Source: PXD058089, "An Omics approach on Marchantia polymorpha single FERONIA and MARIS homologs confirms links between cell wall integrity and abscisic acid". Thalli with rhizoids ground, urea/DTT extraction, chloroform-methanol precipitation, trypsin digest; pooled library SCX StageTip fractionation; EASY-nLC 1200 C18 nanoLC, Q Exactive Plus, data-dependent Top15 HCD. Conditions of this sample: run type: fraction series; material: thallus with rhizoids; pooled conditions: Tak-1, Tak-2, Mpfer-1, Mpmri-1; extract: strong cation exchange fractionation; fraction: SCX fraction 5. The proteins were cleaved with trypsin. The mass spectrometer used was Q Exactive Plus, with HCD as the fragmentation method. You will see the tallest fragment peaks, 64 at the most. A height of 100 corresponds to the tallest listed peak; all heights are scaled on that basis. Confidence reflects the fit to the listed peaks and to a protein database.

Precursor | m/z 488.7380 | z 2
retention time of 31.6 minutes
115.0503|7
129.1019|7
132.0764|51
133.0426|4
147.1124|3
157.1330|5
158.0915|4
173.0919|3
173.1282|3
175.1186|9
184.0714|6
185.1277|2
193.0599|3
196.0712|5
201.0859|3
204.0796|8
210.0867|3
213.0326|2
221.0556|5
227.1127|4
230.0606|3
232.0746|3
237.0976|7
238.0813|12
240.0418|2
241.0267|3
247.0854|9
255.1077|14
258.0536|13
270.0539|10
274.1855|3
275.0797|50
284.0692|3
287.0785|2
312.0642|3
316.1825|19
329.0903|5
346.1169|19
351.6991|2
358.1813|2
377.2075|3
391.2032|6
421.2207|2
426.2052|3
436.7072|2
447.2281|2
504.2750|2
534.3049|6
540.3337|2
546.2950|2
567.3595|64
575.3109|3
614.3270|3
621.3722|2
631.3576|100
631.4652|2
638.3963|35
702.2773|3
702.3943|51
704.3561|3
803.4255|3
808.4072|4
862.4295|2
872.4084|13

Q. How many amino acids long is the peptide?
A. It contains 8 residues.

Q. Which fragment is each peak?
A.
mz,ion
175.1186,y1
274.1855,y2
421.2207,y3
534.3049,y4
631.3576,y5
316.1825,y5^2
702.3943,y6
351.6991,y6^2
862.4295,y7
275.0797,b2
346.1169,b3
158.0915,y1-NH3
567.3595,y5-CH4SO
614.3270,y5-NH3
638.3963,y6-CH4SO
258.0536,b2-NH3
329.0903,b3-NH3
247.0854,a2
204.0796,int. C[+57.0215]A-CO
232.0746,int. C[+57.0215]A
358.1813,int. PLM[+15.9949]
133.0426,Imm-C(cam)

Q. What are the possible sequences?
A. NC[+57.0215]APLM[+15.9949]VR, 99%

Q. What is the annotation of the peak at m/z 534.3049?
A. At m/z 534.3049 the ion is y4, which denotes the last 4 residues (LMVR), charge 1+.